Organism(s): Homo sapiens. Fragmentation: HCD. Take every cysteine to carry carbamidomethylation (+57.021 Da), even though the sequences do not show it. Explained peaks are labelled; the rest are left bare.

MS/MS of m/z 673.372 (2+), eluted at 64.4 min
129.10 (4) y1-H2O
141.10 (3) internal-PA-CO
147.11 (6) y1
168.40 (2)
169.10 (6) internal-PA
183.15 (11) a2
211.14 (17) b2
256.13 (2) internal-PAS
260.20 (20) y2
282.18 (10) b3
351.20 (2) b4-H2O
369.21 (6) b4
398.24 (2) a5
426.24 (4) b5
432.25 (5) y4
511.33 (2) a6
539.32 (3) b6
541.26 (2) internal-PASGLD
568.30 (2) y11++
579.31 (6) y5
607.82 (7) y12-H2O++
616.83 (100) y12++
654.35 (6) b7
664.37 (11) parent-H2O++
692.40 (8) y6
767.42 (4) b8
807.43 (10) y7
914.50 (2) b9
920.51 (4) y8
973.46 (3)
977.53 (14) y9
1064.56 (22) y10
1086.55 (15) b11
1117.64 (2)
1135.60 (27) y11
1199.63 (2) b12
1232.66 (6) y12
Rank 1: LPASGLDIFGDLK, probability 99%
Calculated monoisotopic mass: 1344.7289 Da
Matched intensity: 98%
Bond coverage: 11 of 12
Organism: Homo sapiens
Order not fixed by the main ion series: G10-D11